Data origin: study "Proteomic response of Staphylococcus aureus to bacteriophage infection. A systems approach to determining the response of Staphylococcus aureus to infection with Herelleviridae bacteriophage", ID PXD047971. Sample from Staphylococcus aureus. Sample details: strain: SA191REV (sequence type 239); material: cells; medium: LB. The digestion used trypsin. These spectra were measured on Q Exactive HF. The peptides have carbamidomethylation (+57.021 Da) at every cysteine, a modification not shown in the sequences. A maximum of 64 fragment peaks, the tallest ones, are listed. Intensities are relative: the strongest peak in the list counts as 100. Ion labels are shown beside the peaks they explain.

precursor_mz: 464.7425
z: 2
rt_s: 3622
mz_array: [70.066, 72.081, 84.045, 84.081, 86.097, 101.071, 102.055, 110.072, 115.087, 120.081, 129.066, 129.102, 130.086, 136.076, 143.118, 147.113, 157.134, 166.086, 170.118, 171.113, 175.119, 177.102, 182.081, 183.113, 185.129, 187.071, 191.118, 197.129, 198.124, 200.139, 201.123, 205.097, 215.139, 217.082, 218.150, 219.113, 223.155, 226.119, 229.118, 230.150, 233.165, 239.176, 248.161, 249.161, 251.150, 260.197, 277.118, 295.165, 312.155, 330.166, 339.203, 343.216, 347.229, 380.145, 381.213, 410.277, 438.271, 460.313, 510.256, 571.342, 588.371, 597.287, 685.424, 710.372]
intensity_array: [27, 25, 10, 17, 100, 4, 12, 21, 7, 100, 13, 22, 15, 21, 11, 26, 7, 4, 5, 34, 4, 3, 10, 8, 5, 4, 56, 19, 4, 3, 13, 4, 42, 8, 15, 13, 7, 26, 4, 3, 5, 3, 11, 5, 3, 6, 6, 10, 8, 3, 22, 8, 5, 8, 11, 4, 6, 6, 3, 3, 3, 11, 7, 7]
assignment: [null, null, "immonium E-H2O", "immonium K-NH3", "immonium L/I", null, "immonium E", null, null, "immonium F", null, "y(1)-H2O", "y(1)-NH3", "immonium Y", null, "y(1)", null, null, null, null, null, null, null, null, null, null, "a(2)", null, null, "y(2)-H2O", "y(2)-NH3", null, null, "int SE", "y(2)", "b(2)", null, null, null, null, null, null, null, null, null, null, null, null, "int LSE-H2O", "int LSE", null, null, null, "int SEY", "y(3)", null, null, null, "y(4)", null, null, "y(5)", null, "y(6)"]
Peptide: AFLSEYAK
Match probability: 0.99
Modified residues: none
Precursor error: +0.3 ppm
Bond coverage: 6 of 7
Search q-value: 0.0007
Neutral mass: 927.470 Da